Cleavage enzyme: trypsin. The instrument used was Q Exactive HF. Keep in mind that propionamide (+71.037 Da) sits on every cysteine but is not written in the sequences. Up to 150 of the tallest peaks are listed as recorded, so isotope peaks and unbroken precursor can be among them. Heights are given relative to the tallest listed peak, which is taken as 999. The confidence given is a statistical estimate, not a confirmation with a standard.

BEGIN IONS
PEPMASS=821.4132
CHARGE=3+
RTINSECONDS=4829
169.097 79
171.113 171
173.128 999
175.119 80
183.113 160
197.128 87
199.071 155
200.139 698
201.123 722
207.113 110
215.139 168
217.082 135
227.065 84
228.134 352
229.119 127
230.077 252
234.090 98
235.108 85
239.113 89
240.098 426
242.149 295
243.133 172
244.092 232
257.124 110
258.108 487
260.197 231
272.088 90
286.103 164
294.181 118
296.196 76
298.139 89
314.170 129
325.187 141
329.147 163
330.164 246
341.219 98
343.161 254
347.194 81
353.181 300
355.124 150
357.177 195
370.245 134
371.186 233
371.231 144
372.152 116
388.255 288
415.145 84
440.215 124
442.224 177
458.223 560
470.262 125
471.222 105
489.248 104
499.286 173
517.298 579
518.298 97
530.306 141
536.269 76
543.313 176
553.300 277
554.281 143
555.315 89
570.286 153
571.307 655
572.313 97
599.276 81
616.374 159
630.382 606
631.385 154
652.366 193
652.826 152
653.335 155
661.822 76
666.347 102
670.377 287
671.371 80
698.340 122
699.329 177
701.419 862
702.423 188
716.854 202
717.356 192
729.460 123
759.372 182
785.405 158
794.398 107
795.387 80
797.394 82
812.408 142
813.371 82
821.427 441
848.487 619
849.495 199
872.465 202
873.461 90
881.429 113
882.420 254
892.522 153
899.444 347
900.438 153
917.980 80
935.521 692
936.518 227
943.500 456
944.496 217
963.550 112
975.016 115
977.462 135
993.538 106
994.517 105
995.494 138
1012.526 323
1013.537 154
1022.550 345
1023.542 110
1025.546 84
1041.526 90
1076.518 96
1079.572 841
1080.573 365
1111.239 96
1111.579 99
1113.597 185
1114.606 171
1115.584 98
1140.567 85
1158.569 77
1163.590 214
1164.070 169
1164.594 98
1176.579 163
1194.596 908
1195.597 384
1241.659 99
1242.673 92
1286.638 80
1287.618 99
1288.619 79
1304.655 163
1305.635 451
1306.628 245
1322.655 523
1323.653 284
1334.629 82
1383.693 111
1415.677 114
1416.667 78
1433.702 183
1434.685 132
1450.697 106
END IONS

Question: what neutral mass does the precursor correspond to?
That works out to 2461.218 Da: (m/z − 1.00728) × 3.

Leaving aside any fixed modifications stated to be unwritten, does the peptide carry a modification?
No.

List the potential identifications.
1) TVEQIVDNLQQDGSSFALEQLK (prob. 99%)

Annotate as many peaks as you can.
a(2) at 173.128; y(11) at 1194.596; y(6) at 701.419; y(10) at 1079.572; b(2) at 201.123; internal NL-CO at 200.139; y(8) at 935.521; b(5) at 571.307; y(7) at 848.487; y(5) at 630.382; y(4) at 517.298; b(4) at 458.223; y(12) at 1322.655; internal EQ at 258.108; y(12)-NH3 at 1305.635; internal EQ-H2O at 240.098; y(11) 13C at 1195.597; y(10) 13C at 1080.573; internal NL at 228.134; b(8) at 899.444; y(9) at 1022.550; b(9) at 1012.526; internal QI at 242.149; y(3) at 388.255; b(6) at 670.377; y(12) 13C at 1323.653; b(5)-H2O at 553.300; internal DNL at 343.161; b(8)-NH3 at 882.420; internal DN at 230.077; b(3) at 330.164; y(12)-NH3 13C at 1306.628; internal QD at 244.092; y(2) at 260.197; y(8) 13C at 936.518; y(13)-H2O++ at 716.854; y(7) 13C at 849.495; internal VEQ at 357.177; b(6)-H2O at 652.366; y(13)-H2O++ 13C at 717.356; y(6) 13C at 702.423; y(13)-NH3 at 1433.702; a(5) at 543.313; y(4)-H2O at 499.286; internal LE at 243.133; internal LE-CO at 215.139; internal VDN at 329.147; y(11)-H2O at 1176.579; y(12)-H2O at 1304.655; b(2)-H2O at 183.113; b(7) at 785.405; b(9) 13C at 1013.537; y(5) 13C at 631.385; y(12)-H2O++ at 652.826; y(3)-NH3 at 371.231; b(5)-NH3 at 554.281; b(9)-NH3 at 995.494; y(3)-H2O at 370.245; internal ALE at 314.170; internal VE at 229.119; internal VEQI at 470.262; b(4)-H2O at 440.215; internal QQD at 372.152; b(8)-H2O at 881.429; internal SF-CO at 207.113; internal QQ at 257.124; internal DNLQ at 471.222; b(9)-H2O at 994.517; internal QIV at 341.219; b(5) 13C at 572.313; y(4) 13C at 518.298; internal SF at 235.108

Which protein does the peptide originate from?
3-hydroxyisobutyryl-CoA hydrolase, mitochondrial (HIBCH, Q2HJ73), residues 276 to 297.

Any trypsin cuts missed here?
None present.

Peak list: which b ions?
b2, b3, b4, b5, b6, b7, b8 and b9.

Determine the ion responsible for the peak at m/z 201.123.
Ion: b(2). m/z: 201.123. Corresponds to the first 2 residues (TV), charge 1+.